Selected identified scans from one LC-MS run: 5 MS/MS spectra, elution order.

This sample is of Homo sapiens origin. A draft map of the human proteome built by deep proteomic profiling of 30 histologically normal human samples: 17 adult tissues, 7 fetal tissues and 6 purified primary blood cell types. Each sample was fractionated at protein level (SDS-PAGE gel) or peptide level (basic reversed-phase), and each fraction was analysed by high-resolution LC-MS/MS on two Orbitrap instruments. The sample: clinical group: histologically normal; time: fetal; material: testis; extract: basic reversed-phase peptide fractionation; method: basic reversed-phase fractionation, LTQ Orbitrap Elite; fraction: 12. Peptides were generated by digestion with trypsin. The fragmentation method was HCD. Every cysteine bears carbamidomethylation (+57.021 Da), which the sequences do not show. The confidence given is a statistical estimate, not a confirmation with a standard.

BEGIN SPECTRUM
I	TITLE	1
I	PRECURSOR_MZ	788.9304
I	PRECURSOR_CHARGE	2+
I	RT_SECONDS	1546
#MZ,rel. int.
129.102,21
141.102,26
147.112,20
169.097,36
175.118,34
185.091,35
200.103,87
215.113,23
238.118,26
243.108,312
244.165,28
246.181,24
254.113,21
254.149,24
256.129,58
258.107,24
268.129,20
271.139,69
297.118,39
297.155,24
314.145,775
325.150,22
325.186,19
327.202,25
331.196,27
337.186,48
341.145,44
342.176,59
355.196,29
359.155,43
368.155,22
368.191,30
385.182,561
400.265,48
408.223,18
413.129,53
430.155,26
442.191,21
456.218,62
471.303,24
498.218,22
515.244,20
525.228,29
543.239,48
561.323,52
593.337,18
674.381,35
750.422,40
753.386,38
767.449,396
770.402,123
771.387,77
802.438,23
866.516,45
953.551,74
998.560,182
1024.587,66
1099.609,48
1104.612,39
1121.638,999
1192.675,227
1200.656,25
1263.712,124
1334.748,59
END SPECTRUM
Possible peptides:
#1 [Carbamyl]-AQAAAPASVPAQAPKR	99%
Elemental formula: C67H113N23O21
Precursor error: -1.2 ppm
Matched peaks: 175.12: y1; 400.27: y3; 471.30: y4; 767.45: y7; 866.52: y8; 953.55: y9; 1024.59: y10; 1121.64: y11; 561.32: y11++; 1192.68: y12; 1263.71: y13; 1334.75: y14; 243.11: b2; 314.15: b3; 385.18: b4; 456.22: b5; 750.42: y7-NH3; 1104.61: y11-NH3; 297.12: b3-NH3; 368.16: b4-NH3; 215.11: a2; 141.10: int AP-CO; 169.10: int AP; 200.10: int QA; 238.12: int PAS-H2O; 256.13: int PAS; 271.14: int QAA; 297.16: int PAQ; 342.18: int QAAA; 355.20: int PASV; 368.19: int PAQA; 593.34: int PAQAPK

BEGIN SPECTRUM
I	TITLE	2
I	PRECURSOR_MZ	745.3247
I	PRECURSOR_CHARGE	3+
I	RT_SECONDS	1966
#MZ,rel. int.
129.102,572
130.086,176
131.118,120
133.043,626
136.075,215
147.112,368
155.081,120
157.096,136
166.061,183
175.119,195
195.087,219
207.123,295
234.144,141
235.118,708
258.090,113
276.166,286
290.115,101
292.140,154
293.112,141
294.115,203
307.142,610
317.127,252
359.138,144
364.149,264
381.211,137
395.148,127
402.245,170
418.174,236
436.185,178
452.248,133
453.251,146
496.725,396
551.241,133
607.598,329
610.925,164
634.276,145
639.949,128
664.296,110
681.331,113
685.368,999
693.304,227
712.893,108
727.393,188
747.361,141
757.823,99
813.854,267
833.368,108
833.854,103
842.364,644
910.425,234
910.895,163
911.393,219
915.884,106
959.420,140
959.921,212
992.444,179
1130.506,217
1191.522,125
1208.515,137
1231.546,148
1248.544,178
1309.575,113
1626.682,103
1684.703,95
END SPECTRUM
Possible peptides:
#1 [Carbamyl]-ICPHGPGYTTDGRDIDECK	99%
Elemental formula: C91H140N28O34S2
Precursor error: -0.2 ppm
Matched peaks: 147.11: y1; 307.14: y2; 436.19: y3; 664.30: y5; 992.44: y8; 496.73: y8++; 1208.52: y10; 1309.58: y11; 813.85: y14++; 842.36: y15++; 910.90: y16++; 607.60: y16+++; 959.42: y17++; 639.95: y17+++; 157.10: b1; 317.13: b2; 551.24: b4; 130.09: y1-NH3; 290.12: y2-NH3; 418.17: y3-H2O; 833.37: b15-H2O++; 129.10: a1; 292.14: int PHG; 395.15: int CPH; 133.04: immonium C(cam); 136.08: immonium Y; 911.39: y16++ isotope; 959.92: y17++ isotope

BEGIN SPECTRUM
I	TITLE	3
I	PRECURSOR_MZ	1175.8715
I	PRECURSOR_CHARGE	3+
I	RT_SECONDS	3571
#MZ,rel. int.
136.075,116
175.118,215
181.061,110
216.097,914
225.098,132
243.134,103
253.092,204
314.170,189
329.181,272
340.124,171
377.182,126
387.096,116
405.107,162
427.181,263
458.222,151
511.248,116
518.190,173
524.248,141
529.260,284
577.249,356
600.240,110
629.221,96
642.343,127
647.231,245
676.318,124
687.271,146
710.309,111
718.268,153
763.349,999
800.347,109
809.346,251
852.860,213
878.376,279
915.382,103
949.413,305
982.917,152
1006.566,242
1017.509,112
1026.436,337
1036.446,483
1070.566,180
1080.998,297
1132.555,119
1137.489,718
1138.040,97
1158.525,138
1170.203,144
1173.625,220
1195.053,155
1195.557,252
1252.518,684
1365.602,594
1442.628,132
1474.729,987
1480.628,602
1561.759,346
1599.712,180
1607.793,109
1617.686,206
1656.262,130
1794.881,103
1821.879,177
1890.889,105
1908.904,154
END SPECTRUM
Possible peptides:
#1 SQLEAIFLRDWDSPYSHDLDTSADSVGNACR	99%
Elemental formula: C150H225N43O54S
Precursor error: +0.7 ppm
Matched peaks: 175.12: y1; 577.25: y5; 676.32: y6; 763.35: y7; 878.38: y8; 949.41: y9; 1036.45: y10; 1137.49: y11; 1252.52: y12; 1365.60: y13; 1480.63: y14; 1617.69: y15; 809.35: y15++; 852.86: y16++; 982.92: y18++; 1026.44: y19++; 1442.63: y25++; 216.10: b2; 329.18: b3; 458.22: b4; 529.26: b5; 642.34: b6; 1173.63: b10; 1474.73: b12; 1561.76: b13; 1821.88: b15; 1908.90: b16; 1081.00: b18++; 1195.05: b20++; 800.35: y15-H2O++; 511.25: b5-H2O; 1890.89: b16-H2O; 225.10: int SH; 243.13: int LE; 253.09: int HD; 314.17: int LEA; 340.12: int SHD; 600.24: int PYSHD; 136.08: immonium Y; 1195.56: b20++ isotope

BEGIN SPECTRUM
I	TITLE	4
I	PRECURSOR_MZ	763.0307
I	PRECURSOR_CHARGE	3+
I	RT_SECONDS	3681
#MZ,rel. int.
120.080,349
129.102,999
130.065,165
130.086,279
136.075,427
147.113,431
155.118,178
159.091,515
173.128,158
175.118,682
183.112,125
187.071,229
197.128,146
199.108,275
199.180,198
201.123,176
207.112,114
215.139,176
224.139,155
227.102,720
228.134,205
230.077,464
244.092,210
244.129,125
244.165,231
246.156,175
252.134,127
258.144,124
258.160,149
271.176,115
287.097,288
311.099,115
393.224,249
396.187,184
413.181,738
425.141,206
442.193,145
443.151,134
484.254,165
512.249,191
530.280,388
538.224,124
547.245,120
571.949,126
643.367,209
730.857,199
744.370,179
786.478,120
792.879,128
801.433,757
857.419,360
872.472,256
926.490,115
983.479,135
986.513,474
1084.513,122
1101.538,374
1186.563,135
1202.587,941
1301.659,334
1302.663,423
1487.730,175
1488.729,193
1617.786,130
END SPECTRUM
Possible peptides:
#1 [Carbamyl]-ADGSSLPEWVTDNAGTLHFAR	99%
Elemental formula: C99H147N29O34
Precursor error: +1.6 ppm
Matched peaks: 175.12: y1; 246.16: y2; 393.22: y3; 530.28: y4; 643.37: y5; 801.43: y7; 872.47: y8; 986.51: y9; 1101.54: y10; 1202.59: y11; 1301.66: y12; 1487.73: y13; 744.37: y13++; 857.42: y15++; 230.08: b2; 287.10: b3; 1084.51: y10-NH3; 443.15: b5-H2O; 173.13: int SL-CO; 183.11: int SL-H2O; 197.13: int TL-H2O; 199.11: int PE-CO; 201.12: int SL; 215.14: int TL; 227.10: int PE; 413.18: int PEW; 512.25: int PEWV; 120.08: immonium F; 159.09: immonium W; 1302.66: y12 isotope; 1488.73: y13 isotope

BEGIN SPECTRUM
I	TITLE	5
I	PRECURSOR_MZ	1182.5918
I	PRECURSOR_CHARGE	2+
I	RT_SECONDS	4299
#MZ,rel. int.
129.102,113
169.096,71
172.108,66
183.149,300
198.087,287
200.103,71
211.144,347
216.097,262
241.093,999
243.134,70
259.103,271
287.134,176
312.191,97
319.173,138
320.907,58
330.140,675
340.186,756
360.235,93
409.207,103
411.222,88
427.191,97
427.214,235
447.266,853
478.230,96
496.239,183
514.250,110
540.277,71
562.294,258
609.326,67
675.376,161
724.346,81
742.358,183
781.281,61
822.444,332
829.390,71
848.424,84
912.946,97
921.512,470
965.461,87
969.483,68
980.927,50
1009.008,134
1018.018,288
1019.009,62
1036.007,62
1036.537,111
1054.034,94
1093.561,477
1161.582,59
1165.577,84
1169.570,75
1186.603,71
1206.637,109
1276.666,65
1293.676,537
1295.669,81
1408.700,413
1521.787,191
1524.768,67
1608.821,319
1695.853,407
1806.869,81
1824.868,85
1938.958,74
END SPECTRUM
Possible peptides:
#1 [Carbamyl]-SQAPLESSLDSLGDVFLDSGRK	99%
Elemental formula: C100H162N28O38
Precursor error: +3.6 ppm
Matched peaks: 360.24: y3; 447.27: y4; 562.29: y5; 675.38: y6; 822.44: y7; 921.51: y8; 1036.54: y9; 1093.56: y10; 1206.64: y11; 1293.68: y12; 1408.70: y13; 1521.79: y14; 1608.82: y15; 1695.85: y16; 848.42: y16++; 912.95: y17++; 969.48: y18++; 1018.02: y19++; 259.10: b2; 330.14: b3; 427.19: b4; 540.28: b5; 129.10: y1-H2O; 1806.87: y17-H2O; 1009.01: y19-H2O++; 241.09: b2-H2O; 169.10: int AP; 172.11: int QA-CO; 183.15: int PL-CO; 200.10: int QA; 211.14: int PL; 243.13: int LE; 340.19: int PLE; 411.22: int APLE; 427.21: int PLES; 514.25: int PLESS